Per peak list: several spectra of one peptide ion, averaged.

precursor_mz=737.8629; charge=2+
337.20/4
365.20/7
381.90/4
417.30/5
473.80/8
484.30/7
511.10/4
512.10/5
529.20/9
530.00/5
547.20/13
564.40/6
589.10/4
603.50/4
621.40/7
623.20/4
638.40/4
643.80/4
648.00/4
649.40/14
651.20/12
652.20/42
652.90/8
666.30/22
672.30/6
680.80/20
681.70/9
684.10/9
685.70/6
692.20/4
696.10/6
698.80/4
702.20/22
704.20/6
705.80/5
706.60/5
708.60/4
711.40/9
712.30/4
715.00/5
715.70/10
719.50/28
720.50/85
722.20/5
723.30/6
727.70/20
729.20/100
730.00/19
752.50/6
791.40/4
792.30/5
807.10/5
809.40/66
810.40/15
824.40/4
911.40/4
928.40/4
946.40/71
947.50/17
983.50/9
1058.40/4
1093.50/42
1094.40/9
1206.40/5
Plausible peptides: {"NGPIFHGTSFGANR": "confident"}
PTMs: none
Molecular formula: C65H95N21O19
Calculated mass: 1473.7113 Da
Cleavages seen: 9 of 13
Taxon: Schizosaccharomyces pombe
Order taken from the database: P3-I4, G11-R14
Peak identities: {"b4-NH3": 365.20, "y4": 417.30, "y9++": 473.80, "b5": 529.20, "y5-NH3 or y10++": 547.20, "y5": 564.40, "a6": 638.40, "b6-NH3": 649.40, "y6": 651.20, "y12++": 652.20, "b6": 666.30, "y13++": 680.80, "b7": 723.30, "precursor-H2O++": 729.20, "y8-H2O": 791.40, "y8-NH3": 792.30, "y8": 809.40, "y8 13C": 810.40, "b8": 824.40, "b9": 911.40, "y9-H2O": 928.40, "y9": 946.40, "y9 13C": 947.50, "b10": 1058.40, "y10": 1093.50, "y10 13C": 1094.40}

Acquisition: The sample was taken from Schizosaccharomyces pombe. Fragmentation type: CID. The fragment scans are low resolution (about ±0.5 m/z).